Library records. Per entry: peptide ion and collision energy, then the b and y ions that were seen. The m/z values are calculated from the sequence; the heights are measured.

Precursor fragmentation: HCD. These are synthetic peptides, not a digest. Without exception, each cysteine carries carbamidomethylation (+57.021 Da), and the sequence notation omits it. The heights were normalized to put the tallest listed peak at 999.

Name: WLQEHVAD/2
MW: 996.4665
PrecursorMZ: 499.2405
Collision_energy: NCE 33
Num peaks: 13
134.0448 512 y1
205.0819 599 y2
300.1707 462 b2
304.1503 100 y3
347.6690 300 b5^2
397.2032 50 b6^2
441.2092 986 y4
557.2719 75 b4
570.2518 425 y5
694.3307 549 b5
698.3104 737 y6
793.3992 175 b6
811.3945 999 y7

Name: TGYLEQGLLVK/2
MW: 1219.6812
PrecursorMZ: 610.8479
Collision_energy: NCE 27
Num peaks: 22
147.1128 190 y1
159.0764 150 b2
246.1812 150 y2
322.1397 769 b3
359.2653 160 y3
435.2238 120 b4
450.2816 60 y8^2
472.3493 30 y4
529.3708 260 y5
531.8134 200 y9^2
560.3240 20 y10^2
564.2664 70 b5
657.4294 380 y6
692.3250 20 b6
749.3464 20 b7
786.4720 999 y7
862.4305 40 b8
899.5560 909 y8
975.5146 40 b9
1062.6194 180 y9
1074.5830 30 b10
1119.6409 90 y10

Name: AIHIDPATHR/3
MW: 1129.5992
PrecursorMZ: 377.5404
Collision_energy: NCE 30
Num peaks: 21
156.5926 90 y2^2
175.1190 390 y1
185.1284 40 b2
207.1164 90 y3^2
242.6350 20 y4^2
275.6528 100 b5^2
291.1613 549 y5^2
312.1779 360 y2
322.1874 380 b3
324.1792 40 b6^2
348.6748 30 y6^2
413.2256 999 y3
435.2714 70 b4
473.7463 120 y8^2
484.2627 440 y4
550.2984 639 b5
581.3154 519 y5
647.3511 70 b6
696.3423 140 y6
718.3882 30 b7
809.4265 60 y7

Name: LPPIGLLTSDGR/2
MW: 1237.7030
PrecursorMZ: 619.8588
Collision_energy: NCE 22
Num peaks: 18
211.1441 380 b2
232.1404 90 y2
308.1969 40 b3
421.2809 60 b4
434.1994 30 y4
478.3024 40 b5
514.7904 320 y10^2
535.2471 60 y5
563.3168 999 y11^2
591.3865 50 b6
648.3311 60 y6
704.4705 40 b7
761.4152 30 y7
805.5182 20 b8
818.4366 110 y8
931.5208 20 y9
1007.5771 50 b10
1028.5735 599 y10

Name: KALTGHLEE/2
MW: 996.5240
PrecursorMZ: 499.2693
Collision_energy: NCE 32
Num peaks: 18
148.0604 148 y1
200.1394 136 b2
277.1030 125 y2
304.6794 545 b6^2
313.2234 91 b3
361.2214 272 b7^2
390.1871 79 y3
414.2711 34 b4
425.7427 511 b8^2
471.2926 114 b5
527.2460 170 y4
584.2675 204 y5
608.3515 999 b6
685.3151 329 y6
721.4355 284 b7
798.3992 454 y7
850.4781 57 b8
869.4363 590 y8

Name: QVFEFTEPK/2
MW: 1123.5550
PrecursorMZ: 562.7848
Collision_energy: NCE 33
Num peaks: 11
147.1128 100 y1
228.1343 110 b2
244.1656 999 y2
373.2082 60 y3
375.2027 20 b3
449.2213 20 y7^2
474.2558 150 y4
621.3243 420 y5
750.3668 270 y6
897.4352 420 y7
996.5037 30 y8

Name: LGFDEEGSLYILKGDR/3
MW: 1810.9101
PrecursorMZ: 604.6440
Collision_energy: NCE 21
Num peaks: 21
171.1128 160 b2
175.1190 30 y1
318.1812 100 b3
347.1674 30 y3
432.7505 20 y7^2
433.2082 140 b4
475.2623 30 y4
489.2926 20 y8^2
532.8086 30 y9^2
561.3193 340 y10^2
562.2507 50 b5
588.3464 30 y5
625.8406 420 y11^2
690.3619 460 y12^2
691.2933 30 b6
747.8754 829 y13^2
819.4065 30 b15^2
821.4096 569 y14^2
849.9203 999 y15^2
864.4938 20 y7
948.4309 20 b9

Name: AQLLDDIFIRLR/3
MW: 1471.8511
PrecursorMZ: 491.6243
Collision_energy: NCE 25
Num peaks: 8
200.1030 210 b2
313.1870 40 b3
409.2740 50 y6^2
466.7874 50 y7^2
524.3009 110 y8^2
580.8430 340 y9^2
637.3850 999 y10^2
701.4142 10 y11^2